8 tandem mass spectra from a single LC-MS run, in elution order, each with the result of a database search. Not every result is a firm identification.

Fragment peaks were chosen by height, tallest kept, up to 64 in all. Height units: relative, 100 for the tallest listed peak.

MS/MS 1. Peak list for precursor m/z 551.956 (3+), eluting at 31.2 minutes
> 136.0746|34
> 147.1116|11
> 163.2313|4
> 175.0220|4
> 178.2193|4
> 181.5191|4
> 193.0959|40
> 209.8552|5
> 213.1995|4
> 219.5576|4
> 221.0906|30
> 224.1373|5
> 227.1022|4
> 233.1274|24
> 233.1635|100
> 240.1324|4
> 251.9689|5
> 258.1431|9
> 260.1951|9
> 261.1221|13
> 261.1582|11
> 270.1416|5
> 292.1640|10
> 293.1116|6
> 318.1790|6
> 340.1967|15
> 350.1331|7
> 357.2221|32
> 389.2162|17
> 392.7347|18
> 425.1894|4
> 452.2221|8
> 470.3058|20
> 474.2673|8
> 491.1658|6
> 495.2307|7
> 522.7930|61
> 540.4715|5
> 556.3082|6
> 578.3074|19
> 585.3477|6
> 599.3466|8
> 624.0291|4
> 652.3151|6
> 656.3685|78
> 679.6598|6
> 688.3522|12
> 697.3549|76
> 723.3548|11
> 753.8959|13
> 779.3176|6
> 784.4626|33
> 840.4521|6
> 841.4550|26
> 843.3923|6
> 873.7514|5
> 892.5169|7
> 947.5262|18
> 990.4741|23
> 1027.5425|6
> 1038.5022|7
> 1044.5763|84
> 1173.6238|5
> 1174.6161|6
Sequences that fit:
1. FIGYEPYKGEIPGR[Dimethyl] [highly likely]
Theoretical neutral mass: 1652.8562 Da; Explained intensity: 77%; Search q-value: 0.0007; Protein match: Large ribosomal subunit assembly factor BipA (bipA, A5FA32); Measured neutral mass: 1652.846 Da; Stretches of unproven order: P12-R14
Fragment matches: imm(Y) at 136.0746, int GY-CO at 193.0959, int GY at 221.0906, int EP at 227.1022, int PY-CO at 233.1274, a2 at 233.1635, int PY at 261.1221, b2 at 261.1582, int YK at 292.1640, int YE at 293.1116, b3 at 318.1790, y3-NH3 at 340.1967, int GYE at 350.1331, y3 at 357.2221, int PYK at 389.2162, y7 2+ at 392.7347, y4 at 470.3058, y8 2+ at 474.2673, y9 2+ at 522.7930, y10-H2O 2+ at 578.3074, y5 at 599.3466, y6 at 656.3685, y12-H2O 2+ at 688.3522, y12 2+ at 697.3549, y13 2+ at 753.8959, y7 at 784.4626, y8 at 947.5262, y9-NH3 at 1027.5425, y9 at 1044.5763, y10 at 1173.6238

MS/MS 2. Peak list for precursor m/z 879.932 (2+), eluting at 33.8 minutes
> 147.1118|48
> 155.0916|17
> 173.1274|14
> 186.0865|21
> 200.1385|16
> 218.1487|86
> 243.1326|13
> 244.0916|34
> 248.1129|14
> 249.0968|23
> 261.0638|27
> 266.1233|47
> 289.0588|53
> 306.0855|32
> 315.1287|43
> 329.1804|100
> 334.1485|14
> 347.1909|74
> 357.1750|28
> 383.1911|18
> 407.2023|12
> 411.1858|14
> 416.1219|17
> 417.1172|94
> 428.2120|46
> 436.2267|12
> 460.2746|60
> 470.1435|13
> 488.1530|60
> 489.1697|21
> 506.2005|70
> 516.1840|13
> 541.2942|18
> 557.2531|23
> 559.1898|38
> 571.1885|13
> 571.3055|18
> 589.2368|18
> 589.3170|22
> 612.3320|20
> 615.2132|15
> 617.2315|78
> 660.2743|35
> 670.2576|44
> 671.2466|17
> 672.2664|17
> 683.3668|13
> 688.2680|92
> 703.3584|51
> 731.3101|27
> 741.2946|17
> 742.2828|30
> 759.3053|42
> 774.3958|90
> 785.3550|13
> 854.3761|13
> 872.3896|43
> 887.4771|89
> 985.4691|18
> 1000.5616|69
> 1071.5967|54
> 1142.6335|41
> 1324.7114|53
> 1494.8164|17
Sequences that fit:
1. TVC[Trioxidation]HQAALLANEIEAK [highly likely]
Theoretical neutral mass: 1757.8618 Da; Explained intensity: 78%; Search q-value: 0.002; Protein match: Pyruvate kinase (Fjoh_1141, A5FKV1); Measured neutral mass: 1757.849 Da; Stretches of unproven order: T1-H4
Fragment matches: y1 at 147.1118, a2 at 173.1274, int AN at 186.0865, y2-H2O at 200.1385, y2 at 218.1487, int EI at 243.1326, int NE at 244.0916, int C[Trioxidation]H-CO at 261.0638, int HQ at 266.1233, int C[Trioxidation]H at 289.0588, int ANE at 315.1287, y3-H2O at 329.1804, y3 at 347.1909, int NEI at 357.1750, int C[Trioxidation]HQ at 417.1172, int LANE at 428.2120, y4 at 460.2746, int C[Trioxidation]HQA at 488.1530, b4 at 489.1697, int VC[Trioxidation]HQ at 516.1840, y5-H2O at 571.3055, a5 at 589.2368, y5 at 589.3170, b5 at 617.2315, a6 at 660.2743, b6-H2O at 670.2576, b6-NH3 at 671.2466, b6 at 688.2680, y6 at 703.3584, a7 at 731.3101, b7-H2O at 741.2946, b7-NH3 at 742.2828, b7 at 759.3053, y7 at 774.3958, b8-H2O at 854.3761, b8 at 872.3896, y8 at 887.4771, b9 at 985.4691, y9 at 1000.5616, y10 at 1071.5967, y11 at 1142.6335

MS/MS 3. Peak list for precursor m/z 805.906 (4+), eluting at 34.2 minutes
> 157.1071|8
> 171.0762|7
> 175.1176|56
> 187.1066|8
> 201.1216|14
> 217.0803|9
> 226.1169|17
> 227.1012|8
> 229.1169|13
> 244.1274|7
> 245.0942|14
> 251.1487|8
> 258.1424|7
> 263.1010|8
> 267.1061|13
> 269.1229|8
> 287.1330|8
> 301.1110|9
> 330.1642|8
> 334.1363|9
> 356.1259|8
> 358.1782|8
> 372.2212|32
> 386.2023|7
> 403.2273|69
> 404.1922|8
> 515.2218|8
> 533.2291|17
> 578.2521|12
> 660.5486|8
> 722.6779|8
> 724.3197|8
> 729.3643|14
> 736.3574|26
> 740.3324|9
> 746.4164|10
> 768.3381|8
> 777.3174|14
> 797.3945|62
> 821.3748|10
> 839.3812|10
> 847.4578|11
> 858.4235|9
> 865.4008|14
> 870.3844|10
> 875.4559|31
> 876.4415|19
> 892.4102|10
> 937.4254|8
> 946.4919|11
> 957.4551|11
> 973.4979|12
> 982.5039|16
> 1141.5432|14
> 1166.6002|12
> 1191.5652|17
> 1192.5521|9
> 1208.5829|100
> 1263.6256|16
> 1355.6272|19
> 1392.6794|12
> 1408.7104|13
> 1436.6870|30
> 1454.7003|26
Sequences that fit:
1. KGW[Dioxidation]EPM[Oxidation]LPTGISEIIKEHHLFGYHPQK [less likely]
Measured neutral mass: 3219.595 Da
Fragment matches: y2-NH3 at 258.1424, y3 at 372.2212, b3 at 404.1922, b4-H2O at 515.2218, b4 at 533.2291, y6 at 729.3643, b6 at 777.3174, y7 at 876.4415, y16-NH3 2+ at 973.4979, y10 at 1263.6256, y11 at 1392.6794

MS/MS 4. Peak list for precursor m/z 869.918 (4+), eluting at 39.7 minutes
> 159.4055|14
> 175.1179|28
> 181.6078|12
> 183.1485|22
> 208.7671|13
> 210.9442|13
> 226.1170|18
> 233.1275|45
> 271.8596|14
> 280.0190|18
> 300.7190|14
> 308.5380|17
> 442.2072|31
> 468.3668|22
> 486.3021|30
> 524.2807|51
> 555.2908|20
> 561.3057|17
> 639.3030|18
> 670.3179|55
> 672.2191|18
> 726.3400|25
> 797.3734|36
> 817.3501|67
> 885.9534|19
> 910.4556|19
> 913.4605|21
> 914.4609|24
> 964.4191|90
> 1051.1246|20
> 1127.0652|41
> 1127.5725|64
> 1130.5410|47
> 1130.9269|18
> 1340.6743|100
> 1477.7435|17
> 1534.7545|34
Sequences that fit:
1. [Acetyl]-HYVLDM[Oxidation]FPYPSGAGLHVGHPLGYIASDVYSR [highly likely]
Theoretical neutral mass: 3475.6659 Da; Explained intensity: 68%; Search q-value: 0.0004; Protein match: Leucine--tRNA ligase (leuS, A5FMG2); Measured neutral mass: 3475.643 Da; Stretches of unproven order: H1-V3, P8-Y9, P10-L15, H16-V17, P20-L21, G22-Y23, V28-S30
Fragment matches: y1 at 175.1179, b3 at 442.2072, y4 at 524.2807, b4 at 555.2908, y5 at 639.3030, b5 at 670.3179, y6 at 726.3400, y7 at 797.3734, b6 at 817.3501, y16 2+ at 885.9534, y8 at 910.4556, b7 at 964.4191, y22 2+ at 1127.0652, y22 2+ iso1 at 1127.5725, y10 at 1130.5410, y12 at 1340.6743, y13 at 1477.7435, y14 at 1534.7545

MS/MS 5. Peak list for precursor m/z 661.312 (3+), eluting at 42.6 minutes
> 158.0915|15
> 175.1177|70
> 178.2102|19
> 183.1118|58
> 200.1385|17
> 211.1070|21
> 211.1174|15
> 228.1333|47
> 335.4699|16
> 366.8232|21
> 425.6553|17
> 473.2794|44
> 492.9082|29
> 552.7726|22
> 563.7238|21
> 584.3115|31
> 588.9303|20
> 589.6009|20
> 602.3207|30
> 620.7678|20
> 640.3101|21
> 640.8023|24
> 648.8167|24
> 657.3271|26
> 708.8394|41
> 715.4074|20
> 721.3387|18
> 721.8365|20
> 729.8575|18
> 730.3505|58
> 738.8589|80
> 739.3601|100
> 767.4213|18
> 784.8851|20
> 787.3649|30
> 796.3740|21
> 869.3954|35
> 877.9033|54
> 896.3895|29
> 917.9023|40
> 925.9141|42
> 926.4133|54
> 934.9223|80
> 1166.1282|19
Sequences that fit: not identified
Measured neutral mass: 1980.914 Da

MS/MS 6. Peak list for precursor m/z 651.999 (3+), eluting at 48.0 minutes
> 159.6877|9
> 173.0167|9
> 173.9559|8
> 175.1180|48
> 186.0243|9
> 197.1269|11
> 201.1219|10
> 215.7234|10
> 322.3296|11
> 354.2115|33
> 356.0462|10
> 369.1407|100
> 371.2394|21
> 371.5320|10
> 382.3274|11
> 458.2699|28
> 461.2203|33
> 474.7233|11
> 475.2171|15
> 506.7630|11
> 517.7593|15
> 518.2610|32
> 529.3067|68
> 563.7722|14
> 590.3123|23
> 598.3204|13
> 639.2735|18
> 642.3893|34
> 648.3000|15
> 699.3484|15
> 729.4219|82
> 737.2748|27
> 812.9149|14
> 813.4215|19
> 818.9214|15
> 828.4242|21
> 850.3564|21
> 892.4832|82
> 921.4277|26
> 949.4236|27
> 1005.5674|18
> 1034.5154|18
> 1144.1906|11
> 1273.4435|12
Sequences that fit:
1. ADLGQVDLVIYSLASPVR plus a calcium ion in place of two protons (+37.947 Da), site not determined [highly likely]
Protein match: Enoyl-[acyl-carrier-protein] reductase [NADH] (fabV, A5FE91); Measured neutral mass: 1952.975 Da
Fragment matches: y1 at 175.1180, int PV at 197.1269, int SL at 201.1219, y3-NH3 at 354.2115, y3 at 371.2394, y4 at 458.2699, y5 at 529.3067, y6 at 642.3893, y7 at 729.4219, b7 at 737.2748, b8 at 850.3564, y8 at 892.4832, a9 at 921.4277, b9 at 949.4236, y9 at 1005.5674

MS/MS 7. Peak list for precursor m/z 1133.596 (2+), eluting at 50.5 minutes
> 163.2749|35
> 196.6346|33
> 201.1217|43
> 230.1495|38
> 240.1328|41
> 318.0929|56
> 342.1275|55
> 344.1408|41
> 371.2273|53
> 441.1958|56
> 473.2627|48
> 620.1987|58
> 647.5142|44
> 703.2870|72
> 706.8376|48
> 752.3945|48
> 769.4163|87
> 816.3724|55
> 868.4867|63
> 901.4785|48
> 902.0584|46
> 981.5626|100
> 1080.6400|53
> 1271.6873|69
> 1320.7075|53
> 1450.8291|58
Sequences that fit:
1. DSDEKQLLQEVLVH[Oxidation]LDQLK [less likely]
Measured neutral mass: 2265.177 Da
Fragment matches: b3 at 318.0929, y3-NH3 at 371.2273, b6 at 703.2870, y6-NH3 at 752.3945, y6 at 769.4163, b7 at 816.3724, y7 at 868.4867, y8 at 981.5626, y9 at 1080.6400, y11-NH3 at 1320.7075, y12 at 1450.8291

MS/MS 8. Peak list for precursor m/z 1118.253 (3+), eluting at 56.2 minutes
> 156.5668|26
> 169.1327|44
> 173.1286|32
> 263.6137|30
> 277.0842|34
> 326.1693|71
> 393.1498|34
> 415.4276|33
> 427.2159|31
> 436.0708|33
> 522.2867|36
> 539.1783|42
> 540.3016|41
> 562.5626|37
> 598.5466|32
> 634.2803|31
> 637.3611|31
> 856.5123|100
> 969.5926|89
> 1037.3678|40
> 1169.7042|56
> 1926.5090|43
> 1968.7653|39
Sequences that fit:
1. M[Oxidation]EFDTAKN[Deamidated]GTIGLESAFGALLTVLPVETIVAK [about even]
2. M[Oxidation]EFDTAKNGTIGLESAFGALLTVLPVETIVAK isolated at M+1 [less likely]
Measured neutral mass: 3351.737 Da
Fragment matches for the first candidate: b2 at 277.0842, int PVE at 326.1693, int PVET at 427.2159, b4 at 539.1783, int PVETI at 540.3016, y8 at 856.5123, y9 at 969.5926, y11 at 1169.7042

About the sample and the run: Species sampled: Flavobacterium johnsoniae UW101. Experimental condition: strain: UW101; material: soluble fraction; extract: SDS-PAGE gel bands, trypsin digest. enzyme=trypsin. Analysis was carried out on Orbitrap Fusion Lumos.